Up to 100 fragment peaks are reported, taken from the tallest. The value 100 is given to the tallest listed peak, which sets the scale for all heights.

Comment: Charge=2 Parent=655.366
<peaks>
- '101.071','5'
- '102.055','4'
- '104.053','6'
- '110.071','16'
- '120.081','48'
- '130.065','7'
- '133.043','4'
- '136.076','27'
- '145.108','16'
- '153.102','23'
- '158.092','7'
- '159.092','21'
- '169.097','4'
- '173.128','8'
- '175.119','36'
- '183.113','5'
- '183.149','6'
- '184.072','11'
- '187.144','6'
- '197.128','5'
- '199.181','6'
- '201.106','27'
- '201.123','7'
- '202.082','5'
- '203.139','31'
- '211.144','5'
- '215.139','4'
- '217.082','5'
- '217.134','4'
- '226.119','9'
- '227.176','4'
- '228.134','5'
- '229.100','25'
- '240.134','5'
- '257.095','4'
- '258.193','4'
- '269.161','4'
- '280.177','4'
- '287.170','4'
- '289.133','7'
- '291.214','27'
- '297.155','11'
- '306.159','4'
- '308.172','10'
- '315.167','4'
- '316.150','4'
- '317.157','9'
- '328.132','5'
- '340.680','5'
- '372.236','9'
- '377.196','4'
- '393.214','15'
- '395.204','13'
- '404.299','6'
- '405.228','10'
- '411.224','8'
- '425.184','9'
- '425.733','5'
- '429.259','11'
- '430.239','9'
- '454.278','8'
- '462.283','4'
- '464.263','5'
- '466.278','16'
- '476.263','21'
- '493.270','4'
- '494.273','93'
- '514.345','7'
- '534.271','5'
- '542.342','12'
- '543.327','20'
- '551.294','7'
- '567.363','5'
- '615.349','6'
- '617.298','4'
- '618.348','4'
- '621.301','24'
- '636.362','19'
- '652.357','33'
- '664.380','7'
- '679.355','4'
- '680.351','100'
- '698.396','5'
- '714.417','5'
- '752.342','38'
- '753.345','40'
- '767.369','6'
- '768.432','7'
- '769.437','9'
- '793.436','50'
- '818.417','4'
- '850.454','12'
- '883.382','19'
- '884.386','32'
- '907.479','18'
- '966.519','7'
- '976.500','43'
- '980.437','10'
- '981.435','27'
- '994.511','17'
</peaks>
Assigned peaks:
680.351,b4
494.273,b3
793.436,b5
976.500,b8-H2O
652.357,a4
203.139,y2
136.076,immonium Y
476.263,b3-H2O
159.092,immonium W
907.479,b7
994.511,b8
145.108,whole tag
466.278,a3
395.204,b2
850.454,b6
184.072,internal-GGS-H2O
308.172,b1
966.519,a8
202.082,internal-GGS
228.134,internal-IGG
377.196,b2-H2O
280.177,a1
315.167,internal-IGGS
Sequences that fit: {"[+144.1021]-YSVWIGGSILA": 0.99}
Chemical formula: C60[13C]3H96N13[15N]O16
Calculated mass: 1308.7200 Da
Bonds covered: 9 of 10
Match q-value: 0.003
Measured neutral mass: 1308.717 Da
Termini: one end was not made by the enzyme

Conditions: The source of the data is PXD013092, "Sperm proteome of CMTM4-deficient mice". Species of origin: Mus musculus. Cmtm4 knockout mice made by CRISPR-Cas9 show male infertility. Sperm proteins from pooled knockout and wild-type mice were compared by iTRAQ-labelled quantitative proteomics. Protease used: trypsin. Instrument for these spectra: Q Exactive.